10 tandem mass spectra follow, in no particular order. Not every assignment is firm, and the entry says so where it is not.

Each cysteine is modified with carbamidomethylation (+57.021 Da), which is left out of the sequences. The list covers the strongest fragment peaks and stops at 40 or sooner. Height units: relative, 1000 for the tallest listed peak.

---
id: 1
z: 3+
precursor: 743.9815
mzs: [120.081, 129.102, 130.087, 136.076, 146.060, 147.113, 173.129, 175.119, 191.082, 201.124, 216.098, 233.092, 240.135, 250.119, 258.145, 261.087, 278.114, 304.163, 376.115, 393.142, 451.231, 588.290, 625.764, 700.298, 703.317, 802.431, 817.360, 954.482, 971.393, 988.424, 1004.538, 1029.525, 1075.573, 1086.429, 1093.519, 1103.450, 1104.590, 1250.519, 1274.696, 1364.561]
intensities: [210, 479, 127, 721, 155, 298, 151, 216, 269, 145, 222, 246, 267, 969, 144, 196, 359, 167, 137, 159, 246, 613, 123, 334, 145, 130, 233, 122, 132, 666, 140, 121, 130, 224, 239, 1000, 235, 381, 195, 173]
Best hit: NYDSLGNTNFN(deam)GNNDHFER isolated at M+1
How sure: very strong, 98%
Close rivals: none in contention
Modified residues: deamidation on N11
What each peak is:
- 1103.450: y9+
- 250.119: a2+
- 136.076: imm. Y
- 988.424: y8+
- 588.290: y4+
- 1250.519: y10+
- 278.114: b2+
- 240.135: int SLG-H2O
- 451.231: y3+
- 817.360: y6+
- 1086.429: y9-NH3+
- 216.098: int NT
- 175.119: y1+
- 120.081: imm. F
- 261.087: b2-NH3+
- 1364.561: y11+
- 304.163: y2+
- 393.142: b3+
- 173.129: int SL-CO
- 201.124: int SL
- 703.317: y5+
- 258.145: int SLG
- 376.115: b3-NH3+
- 971.393: y8-NH3+
- 625.764: y10++

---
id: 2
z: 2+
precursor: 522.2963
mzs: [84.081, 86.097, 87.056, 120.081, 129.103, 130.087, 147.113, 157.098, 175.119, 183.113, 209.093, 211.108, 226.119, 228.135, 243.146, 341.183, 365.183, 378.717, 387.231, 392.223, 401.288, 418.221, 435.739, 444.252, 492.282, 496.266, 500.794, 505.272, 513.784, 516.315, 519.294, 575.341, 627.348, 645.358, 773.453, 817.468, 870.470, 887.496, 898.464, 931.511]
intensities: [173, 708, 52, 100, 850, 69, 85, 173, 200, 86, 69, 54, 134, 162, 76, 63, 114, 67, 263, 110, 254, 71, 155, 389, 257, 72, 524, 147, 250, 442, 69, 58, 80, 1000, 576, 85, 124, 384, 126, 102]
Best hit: (ac)-LNKEDLLR isolated at M+1
How sure: strong, 90%
Close rivals: none in contention
Modified residues: acetylation on the N-terminus
What each peak is:
- 645.358: y5+
- 86.097: imm. L/I
- 773.453: y6+
- 516.315: y4+
- 444.252: y7++
- 887.496: y7+
- 387.231: y6++
- 401.288: y3+
- 175.119: y1+
- 84.081: imm. K-NH3
- 435.739: y7-NH3++
- 870.470: y7-NH3+
- 627.348: y5-H2O+
- 243.146: int NK
- 378.717: y6-NH3++
- 87.056: imm. N

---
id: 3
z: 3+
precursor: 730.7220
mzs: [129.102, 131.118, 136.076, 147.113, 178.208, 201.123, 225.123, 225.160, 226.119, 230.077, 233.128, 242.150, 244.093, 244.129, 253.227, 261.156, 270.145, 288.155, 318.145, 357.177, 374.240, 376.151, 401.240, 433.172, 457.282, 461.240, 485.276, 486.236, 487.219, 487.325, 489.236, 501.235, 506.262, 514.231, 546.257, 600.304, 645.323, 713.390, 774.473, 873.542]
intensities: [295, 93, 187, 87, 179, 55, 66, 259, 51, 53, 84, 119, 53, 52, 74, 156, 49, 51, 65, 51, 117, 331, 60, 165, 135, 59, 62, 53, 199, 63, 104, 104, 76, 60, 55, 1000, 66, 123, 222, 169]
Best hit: not identified

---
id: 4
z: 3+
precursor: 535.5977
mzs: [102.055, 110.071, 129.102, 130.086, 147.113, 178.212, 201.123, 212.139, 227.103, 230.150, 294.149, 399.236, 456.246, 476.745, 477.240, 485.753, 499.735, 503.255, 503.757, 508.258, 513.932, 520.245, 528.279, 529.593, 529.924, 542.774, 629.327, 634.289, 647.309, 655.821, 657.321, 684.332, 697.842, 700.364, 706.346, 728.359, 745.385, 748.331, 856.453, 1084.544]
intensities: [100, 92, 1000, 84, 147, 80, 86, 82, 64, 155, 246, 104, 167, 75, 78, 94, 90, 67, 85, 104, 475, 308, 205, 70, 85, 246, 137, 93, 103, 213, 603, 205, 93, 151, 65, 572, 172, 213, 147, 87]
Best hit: RIEEEAKNNPEM(ox)K isolated at M+1
How sure: very strong, 99%
Close rivals: none in contention
Modified residues: oxidation on M12
What each peak is:
- 129.102: y1-H2O+
- 657.321: b5+
- 728.359: b6+
- 513.932: p-CH4SO+++
- 520.245: y4+
- 294.149: y2+
- 542.774: b9++
- 655.821: b11++
- 748.331: y6+
- 684.332: y6-CH4SO+
- 528.279: b4+
- 456.246: y4-CH4SO+
- 230.150: y2-CH4SO+
- 700.364: a6+
- 856.453: b7+
- 147.113: y1+
- 629.327: a5+
- 399.236: b3+
- 647.309: b11-NH3++
- 102.055: imm. E
- 485.753: b8++
- 634.289: y5+
- 1084.544: b9+
- 529.924: p-NH3+++ isotope
- 130.086: y1-NH3+
- 477.240: b8-NH3++
- 476.745: b8-H2O++
- 529.593: p-NH3+++
- 227.103: int PE

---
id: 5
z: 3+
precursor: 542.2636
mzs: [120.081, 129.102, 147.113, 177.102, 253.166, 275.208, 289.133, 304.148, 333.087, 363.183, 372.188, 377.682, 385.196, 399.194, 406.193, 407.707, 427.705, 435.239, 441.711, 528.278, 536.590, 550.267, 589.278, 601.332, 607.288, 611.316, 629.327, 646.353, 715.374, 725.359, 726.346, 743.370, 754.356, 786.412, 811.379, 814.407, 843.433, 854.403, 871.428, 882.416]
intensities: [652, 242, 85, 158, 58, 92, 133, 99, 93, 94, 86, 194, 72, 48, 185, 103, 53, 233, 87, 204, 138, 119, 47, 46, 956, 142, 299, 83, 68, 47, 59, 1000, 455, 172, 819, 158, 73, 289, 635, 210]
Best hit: LREETNAGFGDCKK
How sure: very strong, 99%
Close rivals: none in contention
Modified residues: only the fixed ones | Precursor mass error: +0.9 ppm
What each peak is:
- 743.370: b6+
- 607.288: y5+
- 811.379: y7+
- 120.081: imm. F
- 871.428: b8+
- 754.356: y6+
- 629.327: b5+
- 854.403: b8-NH3+
- 129.102: y1-H2O+
- 435.239: y3+
- 882.416: y8+
- 528.278: b4+
- 377.682: y6++
- 406.193: y7++
- 786.412: a7+
- 814.407: b7+
- 611.316: b5-H2O+
- 536.590: p-NH3+++
- 289.133: int CK
- 550.267: y4+
- 407.707: b7++
- 304.148: y5++
- 363.183: b6-H2O++
- 333.087: int GDC
- 275.208: y2+
- 441.711: y8++
- 372.188: b6++
- 147.113: y1+
- 843.433: a8+
- 715.374: a6+
- 726.346: b6-NH3+
- 253.166: b2-NH3+
- 427.705: b8-NH3++
- 399.194: b7-NH3++
- 725.359: b6-H2O+
- 589.278: y5-H2O+
- 601.332: a5+

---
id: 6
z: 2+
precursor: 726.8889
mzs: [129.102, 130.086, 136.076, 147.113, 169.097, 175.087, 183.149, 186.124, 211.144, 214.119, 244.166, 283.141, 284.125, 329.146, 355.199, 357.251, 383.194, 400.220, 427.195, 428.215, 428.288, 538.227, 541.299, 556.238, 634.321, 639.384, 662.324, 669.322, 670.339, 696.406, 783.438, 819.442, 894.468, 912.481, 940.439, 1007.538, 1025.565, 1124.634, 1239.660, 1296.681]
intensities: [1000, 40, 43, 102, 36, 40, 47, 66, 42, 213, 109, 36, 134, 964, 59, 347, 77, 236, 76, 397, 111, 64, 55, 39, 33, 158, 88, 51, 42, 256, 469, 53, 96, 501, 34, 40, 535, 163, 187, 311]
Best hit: no confident match

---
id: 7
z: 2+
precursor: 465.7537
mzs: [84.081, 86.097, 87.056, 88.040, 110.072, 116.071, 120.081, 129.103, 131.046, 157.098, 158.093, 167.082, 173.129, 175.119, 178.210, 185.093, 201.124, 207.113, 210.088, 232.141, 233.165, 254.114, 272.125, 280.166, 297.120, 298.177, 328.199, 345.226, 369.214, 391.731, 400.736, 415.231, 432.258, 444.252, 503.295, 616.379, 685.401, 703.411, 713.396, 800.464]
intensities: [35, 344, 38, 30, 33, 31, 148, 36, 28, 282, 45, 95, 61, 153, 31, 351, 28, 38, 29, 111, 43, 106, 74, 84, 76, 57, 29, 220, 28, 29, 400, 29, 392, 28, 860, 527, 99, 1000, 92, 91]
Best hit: (ac)-SPSLASGIR isolated at M+1
How sure: strong, 90%
Close rivals: none in contention
Modified residues: acetylation on the N-terminus
What each peak is:
- 703.411: y7+
- 503.295: y5+
- 616.379: y6+
- 400.736: y8++
- 432.258: y4+
- 185.093: int PS
- 86.097: imm. L/I
- 157.098: int PS-CO
- 345.226: y3+
- 175.119: y1+
- 685.401: y7-H2O+
- 167.082: int PS-H2O
- 800.464: y8+
- 280.166: int PSL-H2O
- 173.129: int SL-CO
- 298.177: int PSL
- 158.093: y1-NH3+
- 328.199: y3-NH3+
- 391.731: y8-H2O++
- 415.231: y4-NH3+
- 369.214: int PSLA
- 201.124: int SL

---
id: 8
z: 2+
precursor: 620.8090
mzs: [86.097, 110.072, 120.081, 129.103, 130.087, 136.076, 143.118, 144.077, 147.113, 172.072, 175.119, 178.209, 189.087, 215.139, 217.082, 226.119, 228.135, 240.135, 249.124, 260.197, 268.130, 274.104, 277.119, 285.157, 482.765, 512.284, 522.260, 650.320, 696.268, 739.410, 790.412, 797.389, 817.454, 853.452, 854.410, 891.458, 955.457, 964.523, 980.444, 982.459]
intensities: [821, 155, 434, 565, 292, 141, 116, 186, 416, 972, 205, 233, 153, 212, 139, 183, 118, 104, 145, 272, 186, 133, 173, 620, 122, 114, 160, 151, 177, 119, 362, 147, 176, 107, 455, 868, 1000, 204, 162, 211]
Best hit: NGITGFQM(ox)DIK isolated at M+1
How sure: very strong, 99%
Close rivals: none in contention
Modified residues: oxidation on M8
What each peak is:
- 955.457: y8+
- 172.072: b2+
- 891.458: y8-CH4SO+
- 86.097: imm. L/I
- 285.157: b3+
- 129.103: y1-H2O+
- 854.410: y7+
- 120.081: imm. F
- 147.113: y1+
- 790.412: y7-CH4SO+
- 130.087: y1-NH3+
- 260.197: y2+
- 215.139: int IT
- 144.077: a2+
- 268.130: b3-NH3+
- 522.260: y4+
- 650.320: y5+
- 797.389: y6+

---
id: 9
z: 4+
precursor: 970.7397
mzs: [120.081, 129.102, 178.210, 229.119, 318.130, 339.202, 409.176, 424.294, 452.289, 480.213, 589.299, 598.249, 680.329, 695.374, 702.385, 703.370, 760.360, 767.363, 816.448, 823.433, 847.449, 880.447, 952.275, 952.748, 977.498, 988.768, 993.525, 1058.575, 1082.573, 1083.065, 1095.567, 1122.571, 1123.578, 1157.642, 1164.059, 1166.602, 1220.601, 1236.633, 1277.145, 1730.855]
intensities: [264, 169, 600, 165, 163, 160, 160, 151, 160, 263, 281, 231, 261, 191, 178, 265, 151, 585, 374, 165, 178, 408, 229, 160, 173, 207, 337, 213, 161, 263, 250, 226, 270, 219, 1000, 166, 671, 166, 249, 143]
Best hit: no confident match

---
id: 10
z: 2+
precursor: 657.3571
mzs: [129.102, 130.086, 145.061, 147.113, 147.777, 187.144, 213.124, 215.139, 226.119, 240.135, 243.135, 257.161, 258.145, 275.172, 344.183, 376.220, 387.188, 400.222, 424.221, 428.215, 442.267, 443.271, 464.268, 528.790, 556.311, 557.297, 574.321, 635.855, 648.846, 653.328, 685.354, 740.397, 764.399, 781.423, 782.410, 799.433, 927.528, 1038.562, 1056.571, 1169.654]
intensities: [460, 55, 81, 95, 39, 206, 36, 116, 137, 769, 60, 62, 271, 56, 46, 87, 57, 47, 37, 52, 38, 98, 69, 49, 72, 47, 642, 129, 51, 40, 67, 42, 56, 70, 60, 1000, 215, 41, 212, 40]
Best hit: (ac)-TIEKPQPTTQK isolated at M+1
How sure: strong, 90%
Close rivals: none in contention
Modified residues: acetylation on the N-terminus
What each peak is:
- 799.433: y7+
- 574.321: y5+
- 129.102: y1-H2O+
- 258.145: y2-NH3+
- 927.528: y8+
- 1056.571: y9+
- 226.119: int PQ
- 215.139: int IE-CO
- 147.113: y1+
- 376.220: y3+
- 556.311: y5-H2O+
- 781.423: y7-H2O+
- 464.268: y8++
- 685.354: y6-NH3+
- 257.161: y2-H2O+
- 782.410: y7-NH3+
- 243.135: int IE
- 275.172: y2+
- 130.086: y1-NH3+
- 428.215: int QPTT
- 528.790: y9++
- 557.297: y5-NH3+
- 400.222: y7++
- 1169.654: y10+
- 653.328: int PQPTTQ
- 424.221: int PQPT

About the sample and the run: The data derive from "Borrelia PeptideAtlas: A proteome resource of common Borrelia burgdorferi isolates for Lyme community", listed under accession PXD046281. Sampled organism(s): Borreliella burgdorferi. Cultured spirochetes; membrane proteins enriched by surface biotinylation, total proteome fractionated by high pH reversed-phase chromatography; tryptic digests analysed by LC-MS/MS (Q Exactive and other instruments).